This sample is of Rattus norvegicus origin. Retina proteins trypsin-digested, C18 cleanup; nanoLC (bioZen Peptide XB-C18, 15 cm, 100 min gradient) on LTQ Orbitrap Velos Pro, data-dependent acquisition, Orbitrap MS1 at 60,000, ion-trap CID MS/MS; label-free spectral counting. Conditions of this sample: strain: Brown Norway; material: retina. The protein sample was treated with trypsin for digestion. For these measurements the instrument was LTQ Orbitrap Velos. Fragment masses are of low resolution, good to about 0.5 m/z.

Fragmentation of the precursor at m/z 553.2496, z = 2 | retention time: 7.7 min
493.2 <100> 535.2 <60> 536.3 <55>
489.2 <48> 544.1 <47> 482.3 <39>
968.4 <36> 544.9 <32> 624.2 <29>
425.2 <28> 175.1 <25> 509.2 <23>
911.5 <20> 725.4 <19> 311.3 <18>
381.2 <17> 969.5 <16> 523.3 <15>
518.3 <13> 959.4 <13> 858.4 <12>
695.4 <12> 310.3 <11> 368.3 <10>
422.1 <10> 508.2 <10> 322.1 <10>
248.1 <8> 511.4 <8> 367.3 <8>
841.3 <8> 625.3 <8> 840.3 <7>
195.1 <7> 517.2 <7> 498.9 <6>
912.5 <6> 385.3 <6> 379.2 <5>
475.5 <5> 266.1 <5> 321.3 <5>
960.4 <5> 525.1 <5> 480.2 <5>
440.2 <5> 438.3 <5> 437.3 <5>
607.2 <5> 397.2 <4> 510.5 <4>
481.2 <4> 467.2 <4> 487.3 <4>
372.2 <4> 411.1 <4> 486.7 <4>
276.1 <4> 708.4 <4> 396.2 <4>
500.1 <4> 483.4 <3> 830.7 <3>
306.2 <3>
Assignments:
482.3 → y4
725.4 → y6
911.5 → y8
968.4 → y9
195.1 → b2
266.1 → b3
381.2 → b4
509.2 → b5
624.2 → b6
695.4 → b7
858.4 → b8
959.4 → b9
708.4 → y6-17
607.2 → b6-17
841.3 → b8-17
248.1 → b3-18 or y2
544.1 → precursor-18^2+
483.4 → y4 13C
625.3 → b6 13C
912.5 → y8 13C
960.4 → b9 13C
969.5 → y9 13C
Candidate sequences:
#1 HGADQDAYTK: 0.99
Modified residues: none
Molecular formula: C46H68N14O18
Calculated monoisotopic mass: 1104.4836 Da
Intensity explained: 37%
Bond coverage: 9 of 9
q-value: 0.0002